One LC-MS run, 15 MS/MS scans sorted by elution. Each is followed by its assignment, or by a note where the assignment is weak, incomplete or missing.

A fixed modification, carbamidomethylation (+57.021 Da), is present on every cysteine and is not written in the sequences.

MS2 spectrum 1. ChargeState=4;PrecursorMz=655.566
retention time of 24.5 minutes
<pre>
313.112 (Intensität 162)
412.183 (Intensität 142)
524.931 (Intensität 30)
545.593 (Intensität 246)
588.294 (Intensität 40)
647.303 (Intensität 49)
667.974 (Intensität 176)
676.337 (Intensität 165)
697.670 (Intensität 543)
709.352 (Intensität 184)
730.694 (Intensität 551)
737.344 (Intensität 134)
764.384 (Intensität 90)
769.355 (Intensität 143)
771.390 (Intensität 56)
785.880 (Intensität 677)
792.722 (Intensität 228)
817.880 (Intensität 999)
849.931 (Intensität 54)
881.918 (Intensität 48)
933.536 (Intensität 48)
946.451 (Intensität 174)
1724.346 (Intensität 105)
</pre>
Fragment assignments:
  647.303 y12^2+
  769.355 y14^2+
  817.880 y15^2+
  545.593 y15^3+
  881.918 y16^2+
  588.294 y16^3+
  946.451 y17^2+
  697.670 y19^3+
  730.694 y20^3+
  792.722 y22^3+
  785.880 y15-CH4SO^2+
  849.931 y16-CH4SO^2+
  313.112 b3-H2O
  412.183 b4-H2O
Best match: DQSVVAQEKPPM[+15.9949]SSESSSSVPDRR
Match confidence: 0.90
Calculated monoisotopic mass: 2618.2242 Da; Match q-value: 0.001; Residues whose order the peaks leave open: D1-Q2, S3-V4, A6-Q7, P11-M12, S13-R24

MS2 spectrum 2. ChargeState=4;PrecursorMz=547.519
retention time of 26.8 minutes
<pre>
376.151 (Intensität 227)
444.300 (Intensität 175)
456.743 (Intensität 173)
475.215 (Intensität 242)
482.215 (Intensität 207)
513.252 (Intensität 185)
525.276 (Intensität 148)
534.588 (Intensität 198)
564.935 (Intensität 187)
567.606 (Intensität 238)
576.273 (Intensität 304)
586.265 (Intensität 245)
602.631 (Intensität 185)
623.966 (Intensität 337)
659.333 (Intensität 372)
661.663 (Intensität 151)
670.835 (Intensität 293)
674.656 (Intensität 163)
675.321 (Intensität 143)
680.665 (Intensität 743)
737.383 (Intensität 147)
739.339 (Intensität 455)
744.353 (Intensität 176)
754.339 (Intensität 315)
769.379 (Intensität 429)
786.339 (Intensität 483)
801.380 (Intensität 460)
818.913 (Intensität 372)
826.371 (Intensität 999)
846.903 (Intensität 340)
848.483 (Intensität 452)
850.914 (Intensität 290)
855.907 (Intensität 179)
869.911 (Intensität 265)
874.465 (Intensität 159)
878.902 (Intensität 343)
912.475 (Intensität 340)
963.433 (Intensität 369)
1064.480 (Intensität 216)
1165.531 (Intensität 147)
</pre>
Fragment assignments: none
Best match: no confident match

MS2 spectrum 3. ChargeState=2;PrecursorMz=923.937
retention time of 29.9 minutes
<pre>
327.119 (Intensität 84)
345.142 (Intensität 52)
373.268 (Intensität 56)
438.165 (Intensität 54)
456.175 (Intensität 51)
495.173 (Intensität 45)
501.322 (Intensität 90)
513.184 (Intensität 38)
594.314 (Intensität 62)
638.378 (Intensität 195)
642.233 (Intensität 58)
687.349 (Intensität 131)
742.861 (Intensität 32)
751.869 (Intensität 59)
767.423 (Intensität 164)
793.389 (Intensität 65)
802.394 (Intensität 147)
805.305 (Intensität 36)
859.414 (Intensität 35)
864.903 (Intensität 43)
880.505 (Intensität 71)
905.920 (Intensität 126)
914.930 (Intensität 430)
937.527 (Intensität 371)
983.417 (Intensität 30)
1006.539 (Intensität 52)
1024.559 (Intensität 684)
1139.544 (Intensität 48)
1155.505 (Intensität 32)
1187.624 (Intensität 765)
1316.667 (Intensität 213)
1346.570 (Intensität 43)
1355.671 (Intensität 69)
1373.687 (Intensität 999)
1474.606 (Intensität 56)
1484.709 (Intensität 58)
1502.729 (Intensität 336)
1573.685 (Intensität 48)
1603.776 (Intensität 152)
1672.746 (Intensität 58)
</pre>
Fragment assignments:
  501.322 y4
  638.378 y5
  767.423 y6
  880.505 y7
  937.527 y8
  1024.559 y9
  1187.624 y10
  594.314 y10^2+
  1316.667 y11
  1373.687 y12
  687.349 y12^2+
  1502.729 y13
  751.869 y13^2+
  1603.776 y14
  802.394 y14^2+
  859.414 y15^2+
  345.142 b3
  1474.606 b13
  1573.685 b14
  1672.746 b15
  1006.539 y9-H2O
  1355.671 y12-H2O
  1484.709 y13-H2O
  742.861 y13-H2O^2+
  793.389 y14-H2O^2+
  456.175 b4-H2O
  642.233 b6-H2O
  805.305 b7-H2O
  914.930 precursor-H2O^2+
Best match: ENTEGEYSGLEHQVVR
Match confidence: 0.99
Calculated monoisotopic mass: 1845.8493 Da; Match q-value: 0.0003; Residues whose order the peaks leave open: none

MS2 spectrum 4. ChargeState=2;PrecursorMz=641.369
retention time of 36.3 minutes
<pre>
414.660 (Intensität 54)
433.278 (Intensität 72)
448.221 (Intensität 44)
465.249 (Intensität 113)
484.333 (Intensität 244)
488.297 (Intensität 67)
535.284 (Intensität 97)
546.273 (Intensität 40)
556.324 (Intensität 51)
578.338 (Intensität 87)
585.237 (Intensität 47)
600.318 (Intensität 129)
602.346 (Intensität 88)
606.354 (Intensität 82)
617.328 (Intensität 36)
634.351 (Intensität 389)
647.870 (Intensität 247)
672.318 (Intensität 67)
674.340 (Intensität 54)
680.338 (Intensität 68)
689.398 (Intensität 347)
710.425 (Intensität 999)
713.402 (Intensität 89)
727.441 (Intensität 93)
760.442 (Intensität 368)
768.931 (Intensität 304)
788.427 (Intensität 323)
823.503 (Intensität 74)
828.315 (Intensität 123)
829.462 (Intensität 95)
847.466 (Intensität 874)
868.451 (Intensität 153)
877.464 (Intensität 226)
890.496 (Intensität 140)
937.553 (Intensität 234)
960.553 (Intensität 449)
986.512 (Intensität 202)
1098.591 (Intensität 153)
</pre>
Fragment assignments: none
Best match: unassigned

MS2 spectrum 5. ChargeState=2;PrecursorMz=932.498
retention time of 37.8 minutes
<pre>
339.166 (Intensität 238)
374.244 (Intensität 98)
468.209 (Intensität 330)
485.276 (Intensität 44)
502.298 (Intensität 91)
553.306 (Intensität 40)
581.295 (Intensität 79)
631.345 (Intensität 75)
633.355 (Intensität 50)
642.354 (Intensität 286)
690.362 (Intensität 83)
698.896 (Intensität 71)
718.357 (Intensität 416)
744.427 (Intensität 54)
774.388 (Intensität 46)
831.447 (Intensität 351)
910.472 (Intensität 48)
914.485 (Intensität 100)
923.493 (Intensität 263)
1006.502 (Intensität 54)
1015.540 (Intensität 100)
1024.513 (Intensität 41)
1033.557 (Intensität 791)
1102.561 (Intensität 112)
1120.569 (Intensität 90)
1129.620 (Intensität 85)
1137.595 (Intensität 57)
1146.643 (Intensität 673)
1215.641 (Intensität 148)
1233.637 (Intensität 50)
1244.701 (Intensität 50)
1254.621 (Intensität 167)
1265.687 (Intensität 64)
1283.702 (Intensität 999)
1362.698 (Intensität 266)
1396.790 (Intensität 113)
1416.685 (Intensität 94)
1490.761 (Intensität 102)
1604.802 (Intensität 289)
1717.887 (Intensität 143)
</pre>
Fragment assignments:
  374.244 y4
  502.298 y5
  631.345 y6
  744.427 y7
  1033.557 y10
  1146.643 y11
  1283.702 y12
  642.354 y12^2+
  1396.790 y13
  698.896 y13^2+
  339.166 b3
  468.209 b4
  581.295 b5
  718.357 b6
  831.447 b7
  1120.569 b10
  1362.698 b12
  1490.761 b13
  774.388 b14^2+
  1604.802 b15
  1717.887 b16
  485.276 y5-NH3
  1129.620 y11-NH3
  1265.687 y12-H2O
  633.355 y12-H2O^2+
  914.485 b8-H2O
  1102.561 b10-H2O
  1215.641 b11-H2O
  690.362 a6
  923.493 precursor-H2O^2+
Best match: [-17.0265]-QVQEIHLTTSLEQGGIK
Match confidence: 0.99
Calculated monoisotopic mass: 1862.9738 Da; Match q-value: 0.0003; Residues whose order the peaks leave open: Q1-Q3, T8-S10

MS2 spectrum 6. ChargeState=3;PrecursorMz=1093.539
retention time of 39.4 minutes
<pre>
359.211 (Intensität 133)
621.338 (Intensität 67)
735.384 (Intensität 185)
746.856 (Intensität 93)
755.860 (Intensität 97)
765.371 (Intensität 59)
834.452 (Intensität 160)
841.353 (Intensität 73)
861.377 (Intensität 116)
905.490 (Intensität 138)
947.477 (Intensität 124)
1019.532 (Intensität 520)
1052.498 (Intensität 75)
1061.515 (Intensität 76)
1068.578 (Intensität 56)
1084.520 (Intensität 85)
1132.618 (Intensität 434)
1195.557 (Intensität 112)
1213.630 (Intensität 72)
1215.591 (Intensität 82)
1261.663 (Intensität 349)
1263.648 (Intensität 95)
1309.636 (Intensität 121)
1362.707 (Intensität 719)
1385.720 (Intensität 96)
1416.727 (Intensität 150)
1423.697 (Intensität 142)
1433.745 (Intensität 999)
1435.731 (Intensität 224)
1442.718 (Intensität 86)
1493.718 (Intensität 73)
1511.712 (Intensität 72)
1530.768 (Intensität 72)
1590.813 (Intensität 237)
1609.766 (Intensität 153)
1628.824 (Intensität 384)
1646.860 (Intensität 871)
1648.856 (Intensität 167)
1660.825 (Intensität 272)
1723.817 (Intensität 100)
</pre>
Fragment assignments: none
Best match: no peptide assigned

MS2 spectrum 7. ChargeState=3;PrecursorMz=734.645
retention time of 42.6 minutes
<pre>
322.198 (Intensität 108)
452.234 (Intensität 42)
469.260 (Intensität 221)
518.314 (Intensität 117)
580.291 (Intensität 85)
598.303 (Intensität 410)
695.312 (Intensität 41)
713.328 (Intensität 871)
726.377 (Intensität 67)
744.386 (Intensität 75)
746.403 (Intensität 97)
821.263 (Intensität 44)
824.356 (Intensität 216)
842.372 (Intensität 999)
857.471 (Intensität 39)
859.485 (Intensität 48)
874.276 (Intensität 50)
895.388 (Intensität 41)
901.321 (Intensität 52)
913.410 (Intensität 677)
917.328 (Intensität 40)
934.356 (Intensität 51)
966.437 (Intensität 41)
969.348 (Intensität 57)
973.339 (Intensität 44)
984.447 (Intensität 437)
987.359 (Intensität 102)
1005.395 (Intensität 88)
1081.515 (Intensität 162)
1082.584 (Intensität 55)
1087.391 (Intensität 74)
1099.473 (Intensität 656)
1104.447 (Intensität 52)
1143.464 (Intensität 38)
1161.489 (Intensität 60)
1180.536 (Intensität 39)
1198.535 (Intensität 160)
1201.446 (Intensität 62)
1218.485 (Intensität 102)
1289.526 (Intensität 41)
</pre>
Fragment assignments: none
Best match: no peptide assigned

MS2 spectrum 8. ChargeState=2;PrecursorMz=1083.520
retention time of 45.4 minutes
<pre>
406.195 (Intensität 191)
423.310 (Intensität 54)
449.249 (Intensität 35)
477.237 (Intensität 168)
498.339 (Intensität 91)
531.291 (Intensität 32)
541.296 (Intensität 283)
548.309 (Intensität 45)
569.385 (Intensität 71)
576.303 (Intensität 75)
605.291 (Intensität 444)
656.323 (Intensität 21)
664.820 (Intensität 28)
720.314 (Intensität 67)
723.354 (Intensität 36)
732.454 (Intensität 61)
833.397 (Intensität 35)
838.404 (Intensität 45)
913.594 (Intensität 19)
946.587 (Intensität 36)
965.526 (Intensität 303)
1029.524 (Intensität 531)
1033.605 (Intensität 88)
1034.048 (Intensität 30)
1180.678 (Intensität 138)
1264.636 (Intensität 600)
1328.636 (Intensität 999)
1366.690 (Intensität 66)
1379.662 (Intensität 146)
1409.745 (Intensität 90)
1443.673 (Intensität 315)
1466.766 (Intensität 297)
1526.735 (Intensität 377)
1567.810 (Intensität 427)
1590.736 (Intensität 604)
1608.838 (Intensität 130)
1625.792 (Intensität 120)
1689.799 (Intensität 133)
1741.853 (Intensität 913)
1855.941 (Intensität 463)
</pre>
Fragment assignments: none
Best match: none found

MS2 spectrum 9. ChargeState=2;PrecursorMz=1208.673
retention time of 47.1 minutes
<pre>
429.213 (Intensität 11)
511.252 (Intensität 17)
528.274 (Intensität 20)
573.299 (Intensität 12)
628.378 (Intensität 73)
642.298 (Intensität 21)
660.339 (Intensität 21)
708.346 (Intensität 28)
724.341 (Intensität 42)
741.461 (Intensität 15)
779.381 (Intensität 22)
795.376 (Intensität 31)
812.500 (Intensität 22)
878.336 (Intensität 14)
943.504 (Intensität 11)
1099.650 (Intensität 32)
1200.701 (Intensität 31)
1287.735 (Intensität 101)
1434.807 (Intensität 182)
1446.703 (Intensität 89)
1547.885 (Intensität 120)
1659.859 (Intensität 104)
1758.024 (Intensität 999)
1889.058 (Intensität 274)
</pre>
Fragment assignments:
  628.378 y6
  741.461 y7
  812.500 y8
  1099.650 y11
  1200.701 y12
  1287.735 y13
  1434.807 y14
  1547.885 y15
  1758.024 y17
  1889.058 y18
  429.213 b5
  528.274 b6
  511.252 b6-NH3
  642.298 b7-NH3
Best match: VNSAGVMPIIFSTSSLALPATLAR
Match confidence: 0.90
Calculated monoisotopic mass: 2415.3196 Da; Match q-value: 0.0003; Residues whose order the peaks leave open: V1-G5, P8-I9, S14-L16, P19-R24

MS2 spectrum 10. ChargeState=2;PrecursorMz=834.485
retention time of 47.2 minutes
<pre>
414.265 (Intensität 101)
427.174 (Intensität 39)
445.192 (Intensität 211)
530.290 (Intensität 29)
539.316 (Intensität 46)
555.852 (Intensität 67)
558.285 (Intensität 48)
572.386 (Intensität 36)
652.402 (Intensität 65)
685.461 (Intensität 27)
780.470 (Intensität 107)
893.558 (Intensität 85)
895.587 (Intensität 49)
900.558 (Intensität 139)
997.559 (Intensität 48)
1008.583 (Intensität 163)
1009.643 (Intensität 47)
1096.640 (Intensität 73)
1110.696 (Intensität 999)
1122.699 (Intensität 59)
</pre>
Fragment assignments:
  572.386 y5
  685.461 y6
  900.558 y8
  1110.696 y10
  555.852 y10^2+
  445.192 b4
  558.285 b5
Best match: SELDLPISQLLQIAK
Match confidence: 0.90
Calculated monoisotopic mass: 1666.9505 Da; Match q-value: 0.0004; Residues whose order the peaks leave open: S1-D4, P6-I7, S8-Q9, L11-K15

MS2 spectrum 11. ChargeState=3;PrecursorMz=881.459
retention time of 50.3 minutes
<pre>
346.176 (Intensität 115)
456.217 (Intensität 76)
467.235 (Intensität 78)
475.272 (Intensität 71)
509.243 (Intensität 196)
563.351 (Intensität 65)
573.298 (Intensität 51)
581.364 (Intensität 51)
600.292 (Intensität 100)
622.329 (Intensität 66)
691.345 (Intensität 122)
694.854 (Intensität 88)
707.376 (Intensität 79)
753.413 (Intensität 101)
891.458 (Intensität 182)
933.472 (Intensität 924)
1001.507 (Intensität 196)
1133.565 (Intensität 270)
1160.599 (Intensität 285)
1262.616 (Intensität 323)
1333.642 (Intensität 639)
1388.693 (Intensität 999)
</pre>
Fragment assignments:
  707.376 y6
  933.472 y8
  467.235 y8^2+
  1160.599 y10
  1388.693 y12
  694.854 y12^2+
  581.364 b6
Best match: GSLPLLSLDNPFPMNLPENLFGEK
Match confidence: 0.60
Probable second peptide in the scan: VSAGLAENQSLSEAWAK (2+), giving y4 475.272, y6 691.345, y8 891.458, y10 1133.565, y12 1333.642

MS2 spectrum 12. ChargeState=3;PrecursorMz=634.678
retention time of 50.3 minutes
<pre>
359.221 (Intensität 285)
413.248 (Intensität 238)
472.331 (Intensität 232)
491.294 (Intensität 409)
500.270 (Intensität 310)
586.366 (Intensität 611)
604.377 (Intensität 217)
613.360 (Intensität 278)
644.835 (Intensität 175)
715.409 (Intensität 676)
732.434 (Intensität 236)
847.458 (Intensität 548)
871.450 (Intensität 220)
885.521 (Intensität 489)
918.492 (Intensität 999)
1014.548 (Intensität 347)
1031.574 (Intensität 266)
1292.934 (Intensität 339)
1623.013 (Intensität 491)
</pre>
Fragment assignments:
  491.294 y5
  604.377 y6
  732.434 y7
  847.458 y8
  918.492 y9
  1031.574 y10
  500.270 b5
  613.360 b6
  871.450 b8
  586.366 y6-H2O
  715.409 y7-NH3
  1014.548 y10-NH3
Best match: SLALDIEELADQLSLGSK
Match confidence: 0.90
Calculated monoisotopic mass: 1900.9993 Da; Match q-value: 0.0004; Residues whose order the peaks leave open: S1-D5, S14-K18

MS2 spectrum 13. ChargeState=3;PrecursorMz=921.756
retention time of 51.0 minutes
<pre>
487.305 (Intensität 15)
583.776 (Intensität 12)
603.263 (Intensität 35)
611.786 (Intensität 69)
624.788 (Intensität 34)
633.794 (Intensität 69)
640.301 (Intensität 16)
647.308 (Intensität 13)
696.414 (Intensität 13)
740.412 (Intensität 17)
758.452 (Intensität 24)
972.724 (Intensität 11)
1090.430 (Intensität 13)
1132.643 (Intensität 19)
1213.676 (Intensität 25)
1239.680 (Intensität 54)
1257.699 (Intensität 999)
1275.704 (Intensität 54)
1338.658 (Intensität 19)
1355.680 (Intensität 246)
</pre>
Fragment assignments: none
Best match: unassigned

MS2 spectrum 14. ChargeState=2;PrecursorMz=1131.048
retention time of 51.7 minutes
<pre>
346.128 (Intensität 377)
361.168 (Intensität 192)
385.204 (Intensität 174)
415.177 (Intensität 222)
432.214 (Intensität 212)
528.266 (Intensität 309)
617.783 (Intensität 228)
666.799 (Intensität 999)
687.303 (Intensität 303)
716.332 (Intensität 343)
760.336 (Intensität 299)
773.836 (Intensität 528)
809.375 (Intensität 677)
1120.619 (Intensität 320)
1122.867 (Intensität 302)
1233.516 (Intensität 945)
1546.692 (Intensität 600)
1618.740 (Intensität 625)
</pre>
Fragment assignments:
  361.168 y3
  432.214 y4
  346.128 b3
  687.303 b7
  1233.516 b12
  1546.692 b15
  415.177 y4-NH3
  528.266 y5-NH3
Best match: TEDLGGNSTTQEVVDAVIANLD
Match confidence: 0.90
Calculated monoisotopic mass: 2260.0707 Da; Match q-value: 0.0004; Residues whose order the peaks leave open: T1-D3, L4-N7, S8-E12, V13-D15, A16-I18, N20-D22

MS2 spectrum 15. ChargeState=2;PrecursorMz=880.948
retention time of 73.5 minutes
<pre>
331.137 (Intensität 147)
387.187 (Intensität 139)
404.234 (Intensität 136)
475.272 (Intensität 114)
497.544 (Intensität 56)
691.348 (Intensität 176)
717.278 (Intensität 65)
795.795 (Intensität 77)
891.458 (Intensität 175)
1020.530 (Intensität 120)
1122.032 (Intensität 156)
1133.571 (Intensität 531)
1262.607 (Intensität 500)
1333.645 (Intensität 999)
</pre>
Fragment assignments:
  404.234 y3
  475.272 y4
  691.348 y6
  1133.571 y10
  1262.607 y11
  1333.645 y12
Best match: VSAGLAENQSLSEAWAK
Match confidence: 0.90
Calculated monoisotopic mass: 1759.8741 Da; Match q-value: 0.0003; Protein's organism: Arabidopsis thaliana; Residues whose order the peaks leave open: V1-L5, N8-L11, S12-E13, W15-K17

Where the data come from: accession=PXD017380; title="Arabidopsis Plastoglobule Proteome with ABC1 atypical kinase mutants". The sample was sourced from Arabidopsis thaliana. Experimental condition: strain: Col-0; time: 2.5 weeks growth; medium: soil, 16 hour photoperiod. The peptides come from proteins digested with trypsin. Spectra from Q Exactive.